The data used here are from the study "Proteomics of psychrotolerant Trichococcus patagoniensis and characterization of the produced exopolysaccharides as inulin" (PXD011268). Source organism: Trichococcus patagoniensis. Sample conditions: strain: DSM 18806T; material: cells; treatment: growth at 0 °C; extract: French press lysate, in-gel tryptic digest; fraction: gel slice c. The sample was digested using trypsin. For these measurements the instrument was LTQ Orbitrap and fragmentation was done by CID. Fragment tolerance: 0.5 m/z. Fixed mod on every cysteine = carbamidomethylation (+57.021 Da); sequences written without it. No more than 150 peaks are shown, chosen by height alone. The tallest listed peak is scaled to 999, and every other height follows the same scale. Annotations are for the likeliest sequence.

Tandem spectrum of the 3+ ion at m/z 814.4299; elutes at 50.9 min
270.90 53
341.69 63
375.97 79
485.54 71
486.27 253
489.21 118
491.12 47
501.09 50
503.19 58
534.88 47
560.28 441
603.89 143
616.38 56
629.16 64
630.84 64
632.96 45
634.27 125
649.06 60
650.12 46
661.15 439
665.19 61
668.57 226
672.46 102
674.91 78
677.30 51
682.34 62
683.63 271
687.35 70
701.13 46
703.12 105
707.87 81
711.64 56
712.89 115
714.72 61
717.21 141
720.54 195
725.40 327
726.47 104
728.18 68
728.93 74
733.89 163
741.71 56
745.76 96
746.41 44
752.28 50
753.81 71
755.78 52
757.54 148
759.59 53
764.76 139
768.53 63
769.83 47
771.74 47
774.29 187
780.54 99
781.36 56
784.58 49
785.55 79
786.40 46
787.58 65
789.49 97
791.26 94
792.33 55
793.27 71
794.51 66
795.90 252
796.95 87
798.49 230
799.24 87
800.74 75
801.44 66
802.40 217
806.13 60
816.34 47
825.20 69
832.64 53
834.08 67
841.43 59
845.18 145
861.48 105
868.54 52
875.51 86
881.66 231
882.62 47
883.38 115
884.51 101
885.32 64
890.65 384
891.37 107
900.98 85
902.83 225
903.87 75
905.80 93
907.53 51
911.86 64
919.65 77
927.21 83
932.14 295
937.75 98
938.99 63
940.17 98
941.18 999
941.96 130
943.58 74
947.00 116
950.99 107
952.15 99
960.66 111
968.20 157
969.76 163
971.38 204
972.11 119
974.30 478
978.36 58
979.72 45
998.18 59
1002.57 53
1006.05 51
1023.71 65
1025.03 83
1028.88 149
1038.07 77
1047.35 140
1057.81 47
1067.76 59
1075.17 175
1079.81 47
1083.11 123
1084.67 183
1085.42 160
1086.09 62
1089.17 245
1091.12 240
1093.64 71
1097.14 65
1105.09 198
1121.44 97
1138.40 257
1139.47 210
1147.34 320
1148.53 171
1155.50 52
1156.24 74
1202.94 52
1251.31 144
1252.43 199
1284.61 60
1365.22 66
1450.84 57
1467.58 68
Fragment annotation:
503.19: y4+
560.28: y5+ +G
661.15: y6+ +T
774.29: y7+ +I
845.18: y8+ +A
974.30: y9+ +E
616.38: y12++ +SGI
687.35: y14++ +AA
1155.50: y22++
1467.58: b14+
890.65: b17++ +EAI
941.18: b18++ +T
969.76: b19++ +G
634.27: b5-H2O+
1121.44: b10-H2O+
725.40: b14-H2O++
Interpretation: MKTYQLMATAASGIEAITGNELK
Chance of being right: 90%
Not ruled out: none
Formula: C105H177N27O35S2
Calculated mass: 2440.2342 Da
Intensity explained: 23%
Source protein: Putative N6-adenine-specific DNA methylase (C8U37_10954, A0A2T5IKE1)
Neutral mass: 2440.268 Da
Residues the ladder does not order: K2-T9, S12-I14, N20-K23